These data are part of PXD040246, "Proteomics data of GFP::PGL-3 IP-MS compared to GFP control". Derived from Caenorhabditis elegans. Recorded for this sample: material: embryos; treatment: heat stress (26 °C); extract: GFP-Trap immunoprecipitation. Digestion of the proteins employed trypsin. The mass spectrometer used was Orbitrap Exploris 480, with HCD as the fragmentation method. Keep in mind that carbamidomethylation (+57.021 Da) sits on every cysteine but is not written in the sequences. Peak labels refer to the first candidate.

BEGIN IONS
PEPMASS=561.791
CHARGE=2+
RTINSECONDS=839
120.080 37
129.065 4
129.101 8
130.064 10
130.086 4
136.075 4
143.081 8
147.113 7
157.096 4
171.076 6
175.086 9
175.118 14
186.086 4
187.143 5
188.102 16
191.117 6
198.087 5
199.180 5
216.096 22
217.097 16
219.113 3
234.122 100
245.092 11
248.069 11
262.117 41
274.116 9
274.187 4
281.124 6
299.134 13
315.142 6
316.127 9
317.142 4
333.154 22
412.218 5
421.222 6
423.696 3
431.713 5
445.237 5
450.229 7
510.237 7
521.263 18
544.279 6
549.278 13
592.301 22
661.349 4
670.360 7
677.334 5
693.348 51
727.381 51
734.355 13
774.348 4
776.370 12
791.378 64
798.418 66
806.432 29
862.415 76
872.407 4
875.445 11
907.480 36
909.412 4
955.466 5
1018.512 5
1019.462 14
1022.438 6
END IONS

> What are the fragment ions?
| m/z | ion |
|---|---|
| 175.118 | y(1) |
| 188.102 | a(2) |
| 198.087 | b(2)-H2O |
| 216.096 | b(2) |
| 299.134 | b(3)-H2O |
| 317.142 | b(3) |
| 412.218 | b(4)-H2O |
| 445.237 | y(9)-H2O 2+ |
| 450.229 | y(4) |
| 521.263 | y(5) |
| 592.301 | y(6) |
| 693.348 | y(7) |
| 806.432 | y(8) |
| 907.480 | y(9) |

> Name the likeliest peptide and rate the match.
NTTLTAASTSR
P(correct): 99%

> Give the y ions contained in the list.
y1, y4, y5, y6, y7, y8 and y9.